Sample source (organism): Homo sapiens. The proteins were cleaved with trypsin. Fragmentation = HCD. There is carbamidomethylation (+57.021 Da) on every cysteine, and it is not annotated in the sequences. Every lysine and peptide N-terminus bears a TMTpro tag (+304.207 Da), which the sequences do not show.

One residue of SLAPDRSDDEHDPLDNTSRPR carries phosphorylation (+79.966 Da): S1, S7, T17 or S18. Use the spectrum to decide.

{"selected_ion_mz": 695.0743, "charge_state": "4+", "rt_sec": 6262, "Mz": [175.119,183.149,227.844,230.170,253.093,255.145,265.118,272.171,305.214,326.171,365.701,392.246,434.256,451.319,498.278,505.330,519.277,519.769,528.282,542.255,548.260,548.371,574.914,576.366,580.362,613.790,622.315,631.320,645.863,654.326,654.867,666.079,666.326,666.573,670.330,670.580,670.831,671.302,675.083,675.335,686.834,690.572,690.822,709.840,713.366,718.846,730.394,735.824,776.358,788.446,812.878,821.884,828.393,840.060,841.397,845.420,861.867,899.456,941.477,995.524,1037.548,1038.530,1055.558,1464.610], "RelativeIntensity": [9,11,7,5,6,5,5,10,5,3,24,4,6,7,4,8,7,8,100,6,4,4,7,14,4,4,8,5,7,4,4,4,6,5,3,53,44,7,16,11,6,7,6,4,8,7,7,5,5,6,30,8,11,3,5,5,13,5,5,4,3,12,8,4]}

Answer: S7 (SLAPDRS(ph)DDEHDPLDNTSRPR). The ions b2 at 505.330, b3 at 576.366 and b5 at 788.446 fit S7 and not S1. Checked against y6++ at 365.701, y9++ at 528.282 and b12++ at 861.867: S7 fits, no fit for T17. There is a fit between y6++ at 365.701, y9++ at 528.282 and b12++ at 861.867 and S7, and none between y6++ at 365.701, y9++ at 528.282 and b12++ at 861.867 and S18.

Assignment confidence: 99%
Explained peaks: y1 175.119, internal-HD 253.093, y2-NH3 255.145, y2 272.171, intact tag 305.214, internal-DPL 326.171, y6++ 365.701, b1 392.246, y4-NH3 498.278, b2 505.330, y9-H2O++ 519.277, y9-NH3++ 519.769, y9++ 528.282, a3 548.371, b12+++ 574.914, b3 576.366, b8++ 613.790, b9-H3PO4++ 622.315, y11++ 654.326, precursor-H3PO4++++ 670.580, precursor-H3PO4++++ isotope 670.831, b9++ 671.302, b10-H3PO4++ 686.834, precursor-H2O++++ 690.572, precursor-NH3++++ 690.822, y12-H2O++ 709.840, y6-NH3 713.366, y12++ 718.846, y6 730.394, b10++ 735.824, y13++ 776.358, b5 788.446, b12-H3PO4++ 812.878, y7-NH3 828.393, y7 845.420, b12++ 861.867, y8-NH3 941.477, y9-H2O 1037.548, y9-NH3 1038.530, y9 1055.558